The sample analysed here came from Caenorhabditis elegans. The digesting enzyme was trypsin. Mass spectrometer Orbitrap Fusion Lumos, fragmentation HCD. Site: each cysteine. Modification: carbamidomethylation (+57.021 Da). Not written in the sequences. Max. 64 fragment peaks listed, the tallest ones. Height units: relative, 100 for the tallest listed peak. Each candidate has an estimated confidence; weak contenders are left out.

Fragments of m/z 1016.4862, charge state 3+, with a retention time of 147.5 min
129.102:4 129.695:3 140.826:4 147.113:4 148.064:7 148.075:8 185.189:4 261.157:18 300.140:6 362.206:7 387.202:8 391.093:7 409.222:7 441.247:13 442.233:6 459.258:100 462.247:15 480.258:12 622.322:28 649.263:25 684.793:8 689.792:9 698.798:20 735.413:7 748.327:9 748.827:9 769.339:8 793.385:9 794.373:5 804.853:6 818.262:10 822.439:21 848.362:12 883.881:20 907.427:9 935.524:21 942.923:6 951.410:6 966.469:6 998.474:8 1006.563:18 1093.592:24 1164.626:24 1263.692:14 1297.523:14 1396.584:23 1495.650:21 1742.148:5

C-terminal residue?
Lysine, i.e. K.

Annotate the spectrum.
| m/z | ion |
|---|---|
| 459.258 | y4 |
| 622.322 | y5 |
| 649.263 | b13++ |
| 1164.626 | y11 |
| 1093.592 | y10 |
| 1396.584 | b14 |
| 935.524 | y8 |
| 822.439 | y7 |
| 1495.650 | b15 |
| 698.798 | b14++ |
| 883.881 | b18-H2O++ |
| 1006.563 | y9 |
| 261.157 | y2 |
| 462.247 | b5-H2O |
| 1297.523 | b13 |
| 1263.692 | y12 |
| 441.247 | y4-H2O |
| 480.258 | b5 |
| 848.362 | b17-H2O++ |
| 907.427 | b10 |
| 793.385 | b8 |
| 748.827 | b15++ 13C |
| 748.327 | b15++ |
| 689.792 | b14-H2O++ |
| 735.413 | y6 |
| 362.206 | y3 |
| 391.093 | internal-CDD |
| 409.222 | b4 |
| 442.233 | y4-NH3 |
| 804.853 | b16-H2O++ |
| 147.113 | y1 |
| 129.102 | y1-H2O |

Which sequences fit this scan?
  AIHSAPSEGGCDDVVMSAVASALSLYPTNK, probability 0.99

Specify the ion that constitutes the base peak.
At m/z 459.258: y4, corresponding to the last 4 residues (PTNK), charge 1+.